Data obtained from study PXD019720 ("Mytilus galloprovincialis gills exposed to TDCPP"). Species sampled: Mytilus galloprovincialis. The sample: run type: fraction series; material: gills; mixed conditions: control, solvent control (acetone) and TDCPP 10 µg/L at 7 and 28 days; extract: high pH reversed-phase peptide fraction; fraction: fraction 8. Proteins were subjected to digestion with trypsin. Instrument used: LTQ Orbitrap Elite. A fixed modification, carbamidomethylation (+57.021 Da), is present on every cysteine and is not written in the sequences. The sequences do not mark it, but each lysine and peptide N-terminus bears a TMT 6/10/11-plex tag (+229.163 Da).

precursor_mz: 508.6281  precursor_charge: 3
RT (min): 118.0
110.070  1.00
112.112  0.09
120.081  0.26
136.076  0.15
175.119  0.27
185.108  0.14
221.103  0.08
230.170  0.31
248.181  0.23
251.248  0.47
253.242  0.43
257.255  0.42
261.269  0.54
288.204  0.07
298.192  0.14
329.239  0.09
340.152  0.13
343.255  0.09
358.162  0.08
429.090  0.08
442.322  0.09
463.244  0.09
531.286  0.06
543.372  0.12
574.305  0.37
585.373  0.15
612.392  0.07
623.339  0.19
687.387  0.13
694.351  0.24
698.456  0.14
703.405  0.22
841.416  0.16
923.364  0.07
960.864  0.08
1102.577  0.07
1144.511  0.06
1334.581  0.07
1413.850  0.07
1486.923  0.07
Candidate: VLTCVVCSK [0.90]
Mods: only the fixed ones; Precursor error: +0.5 ppm; Backbone bonds with an ion: 5 of 8; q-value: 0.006; Source protein: Short-chain collagen C4-like (MGAL_10B064882, A0A8B6DAM8); Position in protein: 227-235; Protein's organism: Mytilus galloprovincialis; Precursor neutral mass: 1522.862 Da; Residues whose order the peaks leave open: C7-K9
Peaks accounted for: tag ion at 230.170 | b1 at 329.239 | b2 at 442.322 | b3 at 543.372 | y3 at 623.339 | b4 at 703.405